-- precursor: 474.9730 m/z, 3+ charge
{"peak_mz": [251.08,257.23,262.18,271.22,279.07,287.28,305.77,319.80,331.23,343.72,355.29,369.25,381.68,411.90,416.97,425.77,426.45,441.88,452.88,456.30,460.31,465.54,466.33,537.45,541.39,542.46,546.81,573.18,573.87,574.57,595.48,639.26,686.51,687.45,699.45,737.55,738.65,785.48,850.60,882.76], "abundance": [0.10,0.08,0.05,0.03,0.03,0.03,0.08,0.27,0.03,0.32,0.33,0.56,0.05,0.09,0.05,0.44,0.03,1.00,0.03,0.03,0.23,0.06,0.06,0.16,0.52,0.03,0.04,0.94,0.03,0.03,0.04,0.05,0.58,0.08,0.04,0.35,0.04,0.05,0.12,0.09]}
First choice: GLRTIPVILEIAK (secure, 99%)
Chemical formula: C66H119N17O17
Calculated monoisotopic mass: 1421.8970 Da
Error: +0.1 ppm
Bond coverage: 6 of 12
Neutral mass: 1421.897 Da
Identified fragments: {"271.22": "b5(2+)", "287.28": "y5(2+)", "319.80": "b6(2+)", "331.23": "y3", "343.72": "y6(2+)", "369.25": "b7(2+)", "425.77": "b8(2+)", "441.88": "y8(2+)", "460.31": "y4", "541.39": "b5", "542.46": "b5+i", "546.81": "b10(2+)", "686.51": "y6", "687.45": "y6+i", "737.55": "b7", "738.65": "b7+i", "785.48": "y7", "850.60": "b8", "882.76": "y8"}

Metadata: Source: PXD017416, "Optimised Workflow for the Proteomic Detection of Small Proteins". Sample: Bacillus subtilis subsp. subtilis str. 168. The sample: strain: 168 trp+; material: cells; extract: Lys-C digest; method: LTQ Orbitrap Elite, CID. Fragment ions were generated by CID. MS2 resolution: low (0.5 m/z tolerance).